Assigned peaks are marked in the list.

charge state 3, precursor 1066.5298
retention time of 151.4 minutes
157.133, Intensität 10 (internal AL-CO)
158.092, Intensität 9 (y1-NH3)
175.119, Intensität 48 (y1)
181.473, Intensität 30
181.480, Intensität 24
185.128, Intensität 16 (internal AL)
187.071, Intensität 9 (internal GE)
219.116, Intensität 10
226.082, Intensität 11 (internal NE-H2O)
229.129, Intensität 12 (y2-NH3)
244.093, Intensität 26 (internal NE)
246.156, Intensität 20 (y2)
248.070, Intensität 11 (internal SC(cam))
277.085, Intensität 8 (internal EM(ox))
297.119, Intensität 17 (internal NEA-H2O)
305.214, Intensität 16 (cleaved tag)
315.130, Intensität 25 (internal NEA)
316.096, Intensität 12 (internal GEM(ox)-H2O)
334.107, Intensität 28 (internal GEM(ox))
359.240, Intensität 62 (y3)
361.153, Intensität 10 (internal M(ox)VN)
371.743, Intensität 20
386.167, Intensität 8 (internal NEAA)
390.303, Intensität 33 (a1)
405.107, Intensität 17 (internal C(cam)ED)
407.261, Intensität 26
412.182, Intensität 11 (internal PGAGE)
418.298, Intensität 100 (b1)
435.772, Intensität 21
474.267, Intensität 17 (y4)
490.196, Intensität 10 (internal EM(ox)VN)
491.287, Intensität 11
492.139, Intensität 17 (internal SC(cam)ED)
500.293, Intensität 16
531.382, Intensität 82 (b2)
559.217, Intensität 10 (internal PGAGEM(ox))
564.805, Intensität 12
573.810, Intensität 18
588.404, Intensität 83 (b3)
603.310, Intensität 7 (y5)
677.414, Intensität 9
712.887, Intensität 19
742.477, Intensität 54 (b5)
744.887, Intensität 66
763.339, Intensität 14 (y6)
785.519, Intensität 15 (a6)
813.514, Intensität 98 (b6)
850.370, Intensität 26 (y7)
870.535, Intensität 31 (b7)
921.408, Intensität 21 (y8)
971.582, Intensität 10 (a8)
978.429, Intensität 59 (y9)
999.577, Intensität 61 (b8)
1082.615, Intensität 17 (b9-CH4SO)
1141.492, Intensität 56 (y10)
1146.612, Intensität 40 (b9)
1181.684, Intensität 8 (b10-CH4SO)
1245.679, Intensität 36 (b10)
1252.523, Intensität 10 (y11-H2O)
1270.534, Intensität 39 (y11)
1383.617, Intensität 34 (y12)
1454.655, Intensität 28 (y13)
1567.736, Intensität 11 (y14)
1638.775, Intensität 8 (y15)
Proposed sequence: (tmtpro)-ILGPGAGEM(ox)VNEAALALEYGASC(cam)EDIAR (confident)
PTMs: a TMTpro tag on the N-terminus, oxidation on M9 and carbamidomethylation on C23
Chemical formula: C130[13C]7H222N34[15N]2O47S2
Precursor error: -0.9 ppm
Intensity explained: 83%
Precursor neutral mass: 3196.568 Da
Residues whose order the peaks leave open: P4-G5, N11-A13

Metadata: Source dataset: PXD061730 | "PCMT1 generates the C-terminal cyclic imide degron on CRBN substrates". The study's record names Homo sapiens and Mus musculus. Recorded for this sample: run type: fraction series; material: hippocampus; tmt channels: wild type and Crbn knockout mice (4 each); fraction: 7. The protease here was trypsin. Acquired on Orbitrap Eclipse with HCD.